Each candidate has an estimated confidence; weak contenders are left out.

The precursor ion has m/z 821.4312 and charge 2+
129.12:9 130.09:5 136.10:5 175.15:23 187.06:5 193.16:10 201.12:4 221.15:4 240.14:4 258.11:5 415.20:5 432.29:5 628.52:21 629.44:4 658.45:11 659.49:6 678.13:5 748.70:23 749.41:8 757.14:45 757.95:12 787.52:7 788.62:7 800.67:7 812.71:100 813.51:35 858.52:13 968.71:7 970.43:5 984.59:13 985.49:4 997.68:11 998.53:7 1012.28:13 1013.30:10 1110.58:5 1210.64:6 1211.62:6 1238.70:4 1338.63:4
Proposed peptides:
1) EGAEQLRAELLQER, probability 99%
Theoretical neutral mass: 1640.8482 Da | Precursor error: -0.2 ppm | Share of listed intensity explained: 63% | Backbone bonds with an ion: 9 of 13 | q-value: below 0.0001 | Source protein: NEDD4-binding protein 3 (N4bp3, Q8C7U1) | Position in protein: 456-469 | Species: Mus musculus | Residues the ladder does not order: E4-R7
Peak identities: 175.15 [y1], 187.06 [b2], 240.14 [b3-H2O], 258.11 [b3], 415.20 [y3-NH3], 432.29 [y3], 628.52 [y10 2+ or b6], 658.45 [y5], 659.49 [y5 M+1], 757.14 [y13 2+], 787.52 [y6], 812.71 [p-H2O 2+], 858.52 [y7], 984.59 [b9], 985.49 [b9 M+1], 997.68 [y8-NH3], 998.53 [y8-NH3 M+1], 1210.64 [b11], 1211.62 [b11 M+1], 1238.70 [y10-NH3], 1338.63 [b12]

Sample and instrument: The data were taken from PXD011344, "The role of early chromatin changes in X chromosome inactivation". This one is from Mus musculus. Conditions of this sample: strain: TX1072 female embryonic stem cell line or derived clone; material: embryonic stem cell nuclear extract; extract: anti-FLAG immunoprecipitation, on-bead digest. Proteins were cut into peptides with trypsin. Instrument: Orbitrap Fusion, HCD. Fragment tolerance: 0.5 m/z.